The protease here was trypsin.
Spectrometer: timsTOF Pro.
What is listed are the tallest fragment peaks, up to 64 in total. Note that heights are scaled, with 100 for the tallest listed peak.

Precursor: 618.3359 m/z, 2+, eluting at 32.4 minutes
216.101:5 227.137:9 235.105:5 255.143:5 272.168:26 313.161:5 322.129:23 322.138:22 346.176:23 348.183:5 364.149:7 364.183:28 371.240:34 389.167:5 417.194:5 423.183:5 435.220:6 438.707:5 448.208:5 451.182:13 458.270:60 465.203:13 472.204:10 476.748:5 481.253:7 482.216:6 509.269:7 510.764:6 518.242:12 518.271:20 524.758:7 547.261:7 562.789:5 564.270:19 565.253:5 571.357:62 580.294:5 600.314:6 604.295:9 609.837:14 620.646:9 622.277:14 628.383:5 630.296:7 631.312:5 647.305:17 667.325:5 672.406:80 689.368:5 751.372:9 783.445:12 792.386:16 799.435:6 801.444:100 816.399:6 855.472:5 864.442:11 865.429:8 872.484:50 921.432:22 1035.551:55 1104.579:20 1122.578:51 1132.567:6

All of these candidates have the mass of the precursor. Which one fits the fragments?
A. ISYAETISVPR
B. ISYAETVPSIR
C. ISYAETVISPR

A, namely ISYAETISVPR. Matched b and y ions by option: 14 for A, 10 for B and 11 for C.

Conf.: 0.99
Fragment matches: int. YA 235.105 | y(2)-NH3+ 255.143 | y(2)+ 272.168 | int. SYA 322.138 | b(3)-H2O+ 346.176 | int. YAE 364.149 | b(3)+ 364.183 | y(3)+ 371.240 | b(4)+ 435.220 | int. SYAE 451.182 | y(4)+ 458.270 | y(9)-H2O++ 509.269 | y(9)++ 518.271 | b(5)+ 564.270 | y(5)+ 571.357 | b(6)-H2O+ 647.305 | y(6)+ 672.406 | y(7)-H2O+ 783.445 | y(7)+ 801.444 | y(8)-NH3+ 855.472 | b(8)+ 865.429 | y(8)+ 872.484 | y(9)+ 1035.551 | y(10)-H2O+ 1104.579 | y(10)+ 1122.578